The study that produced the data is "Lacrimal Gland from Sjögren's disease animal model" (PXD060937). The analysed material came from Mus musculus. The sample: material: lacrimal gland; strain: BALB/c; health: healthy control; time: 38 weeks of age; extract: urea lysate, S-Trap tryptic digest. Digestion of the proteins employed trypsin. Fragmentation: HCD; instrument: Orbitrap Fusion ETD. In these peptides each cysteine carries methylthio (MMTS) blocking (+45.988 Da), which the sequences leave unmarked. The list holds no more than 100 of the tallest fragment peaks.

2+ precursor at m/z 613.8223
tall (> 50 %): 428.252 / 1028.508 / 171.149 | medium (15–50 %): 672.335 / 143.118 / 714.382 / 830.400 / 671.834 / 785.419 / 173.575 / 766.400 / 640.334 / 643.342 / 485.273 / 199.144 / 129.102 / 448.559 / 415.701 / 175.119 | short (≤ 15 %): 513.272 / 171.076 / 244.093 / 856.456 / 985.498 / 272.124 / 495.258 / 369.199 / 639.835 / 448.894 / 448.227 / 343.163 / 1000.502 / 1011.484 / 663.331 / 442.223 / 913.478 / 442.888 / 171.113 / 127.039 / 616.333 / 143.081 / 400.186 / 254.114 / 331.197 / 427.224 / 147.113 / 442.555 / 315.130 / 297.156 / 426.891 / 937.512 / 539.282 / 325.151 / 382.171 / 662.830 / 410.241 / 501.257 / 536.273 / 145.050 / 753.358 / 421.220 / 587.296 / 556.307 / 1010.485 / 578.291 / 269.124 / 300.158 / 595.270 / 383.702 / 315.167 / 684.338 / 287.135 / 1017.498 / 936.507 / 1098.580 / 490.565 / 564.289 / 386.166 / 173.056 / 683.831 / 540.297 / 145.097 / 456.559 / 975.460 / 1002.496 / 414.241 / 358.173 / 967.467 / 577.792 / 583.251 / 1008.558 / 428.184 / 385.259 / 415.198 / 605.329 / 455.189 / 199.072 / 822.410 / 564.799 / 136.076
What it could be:
1. VVN(deam)GAAASQPPSK (prob. 99%)
Modified residues: deamidation on N3 | Formula: C52H87N15O19 | Mass error: -0.2 ppm | Explained intensity: 48% | Backbone bonds with an ion: 11 of 12 | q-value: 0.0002 | Protein match: Splicing factor 3B subunit 1 (Sf3b1, Q99NB9) | Organism: Mus musculus | Measured neutral mass: 1225.630 Da | Order not fixed by the main ion series: P11-S12
Annotated peaks: y4 = 428.252, y11 = 1028.508, a2 = 171.149, y7 = 714.382, y8 = 785.419, y6 = 643.342, a6 = 485.273, b2 = 199.144, y1-18 = 129.102, b6 = 513.272, internal N(deam)GA = 244.093, y9 = 856.456, internal VN(deam)G = 272.124, b6-18 = 495.258, internal VN(deam)GA = 343.163, y11-17 = 1011.484, y10 = 913.478, internal AA = 143.081, y3 = 331.197, y1 = 147.113, internal N(deam)GAA = 315.130, y5-17 = 539.282, y4-18 = 410.241, y5 = 556.307, y11-18 = 1010.485, internal ASQ-18 = 269.124, internal ASQ = 287.135, y12(2+) = 564.289, internal N(deam)G = 173.056, internal AASQ = 358.173